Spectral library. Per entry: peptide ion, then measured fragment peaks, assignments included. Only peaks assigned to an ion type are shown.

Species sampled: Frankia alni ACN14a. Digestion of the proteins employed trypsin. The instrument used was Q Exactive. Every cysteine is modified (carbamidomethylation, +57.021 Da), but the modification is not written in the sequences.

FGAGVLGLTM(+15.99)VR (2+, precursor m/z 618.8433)
86.0972 100 imm. L/I
120.0811 86 imm. F
143.1180 9 internal LG-CO
171.1131 10 internal LG
175.1193 50 y1
177.1021 12 a2
186.0874 11 internal GAG
187.1437 10 internal LT-CO
197.1287 10 internal LT-H2O
205.0974 65 b2
215.1389 9 internal LT
228.1345 18 internal AGV
257.1607 33 y2-NH3
274.1871 28 y2
276.1345 20 b3
285.1565 32 internal GAGV
305.1607 16 a4
333.1548 37 b4
404.2293 65 a5
432.2255 15 b5
458.2700 10 y4-CH4SO
522.2709 23 y4
571.3565 10 y5-CH4SO
628.3787 82 y6-CH4SO
635.3564 13 y5
692.3766 98 y6
741.4625 94 y7-CH4SO
805.4611 97 y7
840.5290 9 y8-CH4SO
897.5554 23 y9-CH4SO
961.5565 18 y9
Probability: 99%

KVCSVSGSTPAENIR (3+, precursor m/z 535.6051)
141.1026 7 internal PA-CO
145.0608 3 internal SG
169.0972 7 internal PA
175.1192 33 y1
288.2016 4 y2
329.1259 5 internal VCS-H2O
331.1708 4 b6 2+
347.1383 4 internal VCS
350.1930 57 y6 2+
385.2215 12 y3-NH3
402.2466 11 y3
444.7152 4 b9-H2O 2+
475.2330 4 b4
531.2889 23 y4
574.3028 11 b5
602.3265 41 y5
682.3478 5 y6-NH3
699.3791 100 y6
718.3544 9 b7
787.3756 15 b8-H2O
805.3881 7 b8
888.4257 5 b9-H2O
906.4409 4 b9
Probability: 99%

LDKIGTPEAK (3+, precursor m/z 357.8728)
84.0814 14 imm. K-NH3
86.0970 100 imm. L/I
129.1024 39 y1-H2O
130.0865 5 y1-NH3
147.1129 9 y1
171.1127 2 internal IG
199.1075 3 internal TP
200.1392 2 y2-H2O
201.1233 4 a2
209.0923 7 internal PE-H2O
211.1066 1 b2-H2O
218.1500 25 y2
222.6263 18 y4 2+
227.1021 10 internal PE
229.1169 2 b2
244.1291 12 internal DK
298.1395 7 internal PEA
329.1818 8 y3-H2O
329.2196 1 a3
339.2032 5 b3-H2O
347.1915 3 y3
422.2493 2 y8 2+
444.2451 22 y4
470.7575 2 y9-H2O 2+
471.2466 1 y9-NH3 2+
479.7643 3 y9 2+
545.2966 3 y5
584.3055 8 y6-H2O
602.3187 22 y6
697.3867 5 y7-H2O
715.3986 11 y7
Probability: 99%

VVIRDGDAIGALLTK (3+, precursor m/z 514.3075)
129.1026 18 y1-H2O
147.1127 18 y1
171.1493 60 a2
199.1444 21 b2
242.1502 57 internal AIG
244.0923 10 internal GDA
248.1606 47 y2
359.1173 13 internal DGDA
361.2449 20 y3
474.3296 12 y4
602.3888 85 y6
671.8876 46 y13 2+
721.4214 21 y14 2+
755.4051 76 b7
826.4442 100 b8
Probability: 99%

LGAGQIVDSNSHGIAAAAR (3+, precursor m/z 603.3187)
129.0661 15 internal GA
143.1180 13 a2
158.0931 6 y1-NH3
171.1129 75 b2
175.1194 18 y1
185.1653 12 internal IV-CO
186.0875 45 internal GQ
213.1598 5 internal IV
214.1556 7 a3
215.1023 5 internal VD
229.1299 5 y2-NH3
242.1497 18 b3
257.1245 22 internal AGQ
271.1768 8 a4
299.1711 16 b4
314.1450 14 internal GAGQ
317.1938 13 y3
383.7186 15 y8 2+
388.2308 12 y4
399.2369 8 a5
410.2037 15 b5-NH3
427.2311 23 b5
459.2680 33 y5
484.2565 8 y10 2+
518.7678 5 y11-H2O 2+
519.2635 6 y11-NH3 2+
527.7732 35 y11 2+
572.3554 13 y6
576.2831 6 y12-H2O 2+
576.7784 7 y12-NH3 2+
585.2864 54 y12 2+
625.8147 7 y13-H2O 2+
626.3126 11 y13-NH3 2+
629.3735 71 y7
634.8210 100 y13 2+
682.8574 7 y14-NH3 2+
691.3628 45 y14 2+
746.3878 5 b16 2+
746.8821 10 y15-NH3 2+
766.4310 31 y8
775.3886 6 y16-NH3 2+
783.9061 19 y16 2+
847.9315 15 y18 2+
853.4684 19 y9
967.5110 10 y10
1054.5394 17 y11
1169.5643 39 y12
1268.6428 21 y13
1381.7325 7 y14
Probability: 99%